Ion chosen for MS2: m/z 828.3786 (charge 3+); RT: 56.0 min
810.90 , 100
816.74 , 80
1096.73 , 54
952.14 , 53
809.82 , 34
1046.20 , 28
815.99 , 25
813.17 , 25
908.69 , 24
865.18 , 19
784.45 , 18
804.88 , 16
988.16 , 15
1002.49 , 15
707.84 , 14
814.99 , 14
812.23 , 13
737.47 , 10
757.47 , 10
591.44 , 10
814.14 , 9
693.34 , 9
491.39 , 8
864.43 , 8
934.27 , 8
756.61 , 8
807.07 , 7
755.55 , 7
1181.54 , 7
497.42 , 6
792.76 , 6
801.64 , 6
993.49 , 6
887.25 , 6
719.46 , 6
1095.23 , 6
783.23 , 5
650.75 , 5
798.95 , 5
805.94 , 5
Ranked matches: {"QYTSTSSSQVNLGMYHSDTNTR[Label:13C(6)]": "90%"}
Modified residues: a heavy SILAC label on R22
Formula: C95[13C]6H157N31O40S
Calculated monoisotopic mass: 2482.1126 Da
Error: +0.5 ppm
Intensity explained: 34%
Cleavages seen: 10 of 21
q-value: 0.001
Protein's organism: Saccharomyces cerevisiae
Order taken from the database: Q1-Y2, S8-Q9, L12-D18, T19-R22
Assigned peaks:
810.90 , 100 n/a
816.74 , 80 n/a
1096.73 , 54 y20^2
952.14 , 53 y17^2
809.82 , 34 n/a
1046.20 , 28 y19^2
815.99 , 25 n/a
813.17 , 25 n/a
908.69 , 24 y16^2
865.18 , 19 y15^2
784.45 , 18 n/a
804.88 , 16 n/a
988.16 , 15 n/a
1002.49 , 15 y18^2
707.84 , 14 y12^2
814.99 , 14 n/a
812.23 , 13 n/a
737.47 , 10 n/a
757.47 , 10 y13^2
591.44 , 10 n/a
814.14 , 9 n/a
693.34 , 9 n/a
491.39 , 8 n/a
864.43 , 8 n/a
934.27 , 8 n/a
756.61 , 8 n/a
807.07 , 7 n/a
755.55 , 7 b7
1181.54 , 7 n/a
497.42 , 6 y4
792.76 , 6 n/a
801.64 , 6 n/a
993.49 , 6 y18-H2O^2
887.25 , 6 n/a
719.46 , 6 n/a
1095.23 , 6 n/a
783.23 , 5 n/a
650.75 , 5 y11^2
798.95 , 5 n/a
805.94 , 5 n/a

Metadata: In terms of species, the sample is from Saccharomyces cerevisiae. Conditions of this sample: run type: fraction series; material: daughter cells; time: one synchronized cell cycle from virgin G1 cells; fraction: 15. Proteolytic enzyme: trypsin. For these measurements the instrument was LTQ Orbitrap. Fragments were measured at unit resolution, so match them within 0.5 m/z.